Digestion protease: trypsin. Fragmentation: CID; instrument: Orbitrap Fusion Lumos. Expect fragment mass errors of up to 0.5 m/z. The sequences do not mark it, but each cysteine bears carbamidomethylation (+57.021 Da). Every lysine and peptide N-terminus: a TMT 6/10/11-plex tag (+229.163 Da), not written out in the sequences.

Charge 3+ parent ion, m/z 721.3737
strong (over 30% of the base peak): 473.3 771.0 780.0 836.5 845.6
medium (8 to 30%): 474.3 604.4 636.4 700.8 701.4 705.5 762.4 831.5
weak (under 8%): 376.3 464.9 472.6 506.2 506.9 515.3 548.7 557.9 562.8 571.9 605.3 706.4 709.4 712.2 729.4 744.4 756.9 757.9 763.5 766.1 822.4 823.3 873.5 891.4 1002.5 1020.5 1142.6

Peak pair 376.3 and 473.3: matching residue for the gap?
For a gap of 97.0, the match is proline (P), with residue mass 97.1.

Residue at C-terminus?
Lysine, K.

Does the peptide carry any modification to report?
No, none to report.

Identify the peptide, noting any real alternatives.
LMHMADTIEEGTMPK
Certainty: 0.99

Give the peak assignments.
376.3 is y1, 473.3 is y2, 604.4 is y3, 705.5 is y4, 762.4 is y5, 891.4 is y6, 1020.5 is y7, 464.9 is b6++, 515.3 is b7++, 1142.6 is b8, 571.9 is b8++, 636.4 is b9++, 700.8 is b10++, 729.4 is b11++, 780.0 is b12++, 845.6 is b13++, 744.4 is y5-H2O, 873.5 is y6-H2O, 1002.5 is y7-H2O, 562.8 is b8-H2O++, 771.0 is b12-H2O++, 605.3 is y3 isotope, 706.4 is y4 isotope, 763.5 is y5 isotope

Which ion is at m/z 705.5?
Identity of m/z 705.5: y4 - the last 4 residues (TMPK), charge 1+.

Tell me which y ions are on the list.
y1, y2, y3, y4, y5, y6 and y7.